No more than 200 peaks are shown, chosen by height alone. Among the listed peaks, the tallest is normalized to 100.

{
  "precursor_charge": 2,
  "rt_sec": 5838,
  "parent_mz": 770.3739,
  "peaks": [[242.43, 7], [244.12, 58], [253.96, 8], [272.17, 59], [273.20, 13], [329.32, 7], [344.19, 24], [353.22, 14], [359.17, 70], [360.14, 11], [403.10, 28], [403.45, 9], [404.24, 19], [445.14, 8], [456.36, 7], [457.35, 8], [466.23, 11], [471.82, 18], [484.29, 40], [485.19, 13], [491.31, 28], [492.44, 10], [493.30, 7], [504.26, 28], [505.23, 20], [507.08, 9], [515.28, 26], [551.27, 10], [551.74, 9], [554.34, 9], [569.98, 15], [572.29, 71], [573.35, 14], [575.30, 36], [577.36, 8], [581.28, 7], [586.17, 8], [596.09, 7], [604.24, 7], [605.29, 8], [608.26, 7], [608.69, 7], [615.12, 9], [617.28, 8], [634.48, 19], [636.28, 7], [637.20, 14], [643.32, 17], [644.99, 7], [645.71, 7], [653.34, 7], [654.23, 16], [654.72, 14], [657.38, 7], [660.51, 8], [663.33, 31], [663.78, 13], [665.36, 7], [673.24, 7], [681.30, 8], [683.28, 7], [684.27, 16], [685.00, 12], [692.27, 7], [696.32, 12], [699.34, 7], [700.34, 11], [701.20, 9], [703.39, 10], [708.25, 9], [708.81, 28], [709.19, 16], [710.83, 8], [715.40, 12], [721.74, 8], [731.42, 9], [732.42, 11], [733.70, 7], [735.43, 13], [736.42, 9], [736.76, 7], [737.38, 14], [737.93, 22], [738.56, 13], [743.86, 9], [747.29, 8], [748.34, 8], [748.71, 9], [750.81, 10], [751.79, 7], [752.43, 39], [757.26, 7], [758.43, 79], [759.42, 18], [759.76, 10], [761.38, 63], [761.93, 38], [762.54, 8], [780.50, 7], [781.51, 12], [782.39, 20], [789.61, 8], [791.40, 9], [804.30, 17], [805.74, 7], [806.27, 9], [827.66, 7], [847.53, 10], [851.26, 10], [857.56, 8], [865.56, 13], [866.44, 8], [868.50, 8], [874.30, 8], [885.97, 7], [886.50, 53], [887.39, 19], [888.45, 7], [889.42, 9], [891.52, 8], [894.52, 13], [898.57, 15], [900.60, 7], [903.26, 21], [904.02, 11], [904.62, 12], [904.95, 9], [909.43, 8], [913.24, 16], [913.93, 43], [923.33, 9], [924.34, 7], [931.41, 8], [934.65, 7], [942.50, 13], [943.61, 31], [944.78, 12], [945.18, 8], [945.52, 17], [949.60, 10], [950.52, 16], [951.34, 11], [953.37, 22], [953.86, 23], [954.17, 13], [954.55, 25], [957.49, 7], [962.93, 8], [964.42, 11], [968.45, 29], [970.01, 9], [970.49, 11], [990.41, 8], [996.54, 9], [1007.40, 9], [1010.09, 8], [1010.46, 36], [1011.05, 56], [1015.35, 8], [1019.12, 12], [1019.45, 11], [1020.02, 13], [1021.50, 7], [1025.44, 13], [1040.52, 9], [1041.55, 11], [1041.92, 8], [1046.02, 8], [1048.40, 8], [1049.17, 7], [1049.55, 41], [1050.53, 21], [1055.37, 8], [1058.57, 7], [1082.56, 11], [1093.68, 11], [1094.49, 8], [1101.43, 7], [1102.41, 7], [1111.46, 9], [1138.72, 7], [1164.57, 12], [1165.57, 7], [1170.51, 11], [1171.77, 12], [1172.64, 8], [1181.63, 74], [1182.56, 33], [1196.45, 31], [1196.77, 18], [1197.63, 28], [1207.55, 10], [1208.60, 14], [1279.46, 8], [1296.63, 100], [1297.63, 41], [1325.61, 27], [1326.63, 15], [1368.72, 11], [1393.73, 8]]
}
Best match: TLEFYQWGGVDPK
Probability: 0.99
Calculated mass: 1538.7405 Da
Precursor mass error: -4.7 ppm
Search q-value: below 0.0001
From protein: Heme oxygenase (AB1Y20_020810, A0AB34JZ87)
Protein's organism: Prymnesium parvum
Ion assignments: 1296.63 -> b11 | 758.43 -> y7 | 1181.63 -> b10 | 572.29 -> y6 | 359.17 -> y3 | 761.38 -> prec-H2O++ | 244.12 -> y2 | 886.50 -> y8 | 1049.55 -> y9 | 1297.63 -> b11 13C | 1182.56 -> b10 13C | 663.33 -> y11++ | 1196.45 -> y10 | 968.45 -> b7 | 491.31 -> b4 | 1325.61 -> y11 | 515.28 -> y5 | 344.19 -> b3 | 1050.53 -> y9 13C | 782.39 -> b6 | 887.39 -> y8 13C | 759.42 -> y7 13C | 1326.63 -> y11 13C | 573.35 -> y6 13C | 1025.44 -> b8 | 1164.57 -> b10-NH3 | 360.14 -> y3 13C | 1082.56 -> b9 | 492.44 -> b4 13C | 554.34 -> y6-H2O | 868.50 -> y8-H2O | 1393.73 -> b12 | 1165.57 -> b10-NH3 13C | 636.28 -> b5-H2O

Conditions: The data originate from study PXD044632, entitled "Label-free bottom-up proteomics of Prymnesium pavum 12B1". Taxonomy: Prymnesium parvum. Conditions of this sample: strain: 12B1; material: lyophilized cell pellet; extract: tryptic peptides (urea/SDS lysate). Cleavage enzyme: trypsin. Instrument and fragmentation method: Orbitrap Fusion, CID. Expect fragment mass errors of up to 0.5 m/z.